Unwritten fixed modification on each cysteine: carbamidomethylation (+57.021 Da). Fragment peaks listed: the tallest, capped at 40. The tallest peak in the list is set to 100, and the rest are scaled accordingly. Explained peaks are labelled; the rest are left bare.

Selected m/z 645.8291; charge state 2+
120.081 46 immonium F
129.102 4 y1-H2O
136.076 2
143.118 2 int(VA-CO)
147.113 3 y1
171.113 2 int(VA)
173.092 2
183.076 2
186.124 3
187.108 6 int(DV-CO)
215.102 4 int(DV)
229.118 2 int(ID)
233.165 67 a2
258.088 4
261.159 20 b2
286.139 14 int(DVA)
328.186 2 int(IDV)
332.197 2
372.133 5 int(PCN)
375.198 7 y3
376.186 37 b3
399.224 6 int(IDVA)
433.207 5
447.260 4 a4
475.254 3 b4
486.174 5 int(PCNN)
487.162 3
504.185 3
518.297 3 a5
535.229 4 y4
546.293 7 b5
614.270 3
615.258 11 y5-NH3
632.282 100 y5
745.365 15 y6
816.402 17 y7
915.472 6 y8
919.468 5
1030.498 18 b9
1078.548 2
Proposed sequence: FIDVAIPCNNK
ID confidence: secure, 99%
Alternatives: -
Elemental formula: C57H91N15O17S
Error: -0.1 ppm
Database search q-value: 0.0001
Order not shown by the fragments: F1-I2

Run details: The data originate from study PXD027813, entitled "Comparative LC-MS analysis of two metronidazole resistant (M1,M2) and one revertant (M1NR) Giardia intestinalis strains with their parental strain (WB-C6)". The sample derives from Giardia lamblia ATCC 50803. Recorded for this sample: material: trophozoite cells; medium: TYI-S-33; strain: WB-C6; genotype: parental, metronidazole sensitive. Digestion of the proteins employed trypsin. Instrument: Q Exactive Plus, HCD.